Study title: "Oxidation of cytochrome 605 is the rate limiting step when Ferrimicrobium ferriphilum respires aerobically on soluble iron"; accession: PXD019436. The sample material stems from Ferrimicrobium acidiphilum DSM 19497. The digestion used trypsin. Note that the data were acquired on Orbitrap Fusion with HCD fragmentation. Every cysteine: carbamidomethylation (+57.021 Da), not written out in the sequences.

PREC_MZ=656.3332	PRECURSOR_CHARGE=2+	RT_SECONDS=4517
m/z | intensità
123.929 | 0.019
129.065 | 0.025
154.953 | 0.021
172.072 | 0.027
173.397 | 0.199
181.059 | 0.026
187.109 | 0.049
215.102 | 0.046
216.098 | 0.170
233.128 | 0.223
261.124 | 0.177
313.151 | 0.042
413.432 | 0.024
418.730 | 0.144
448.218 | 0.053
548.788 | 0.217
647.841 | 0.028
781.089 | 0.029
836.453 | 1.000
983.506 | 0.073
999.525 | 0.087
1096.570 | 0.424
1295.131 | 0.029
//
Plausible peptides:
1) TNPYPYSVTAAK - 0.90
Mods: none; Molecular formula: C60H90N14O19; Theoretical neutral mass: 1310.6507 Da; Precursor error: +0.9 ppm; Share of listed intensity explained: 81%
Matched peaks: 187.109 (internal-SV), 216.098 (b2), 233.128 (internal-PY-CO), 261.124 (internal-PY), 313.151 (b3), 418.730 (y8++), 548.788 (y10++), 836.453 (y8), 999.525 (y9), 1096.570 (y10)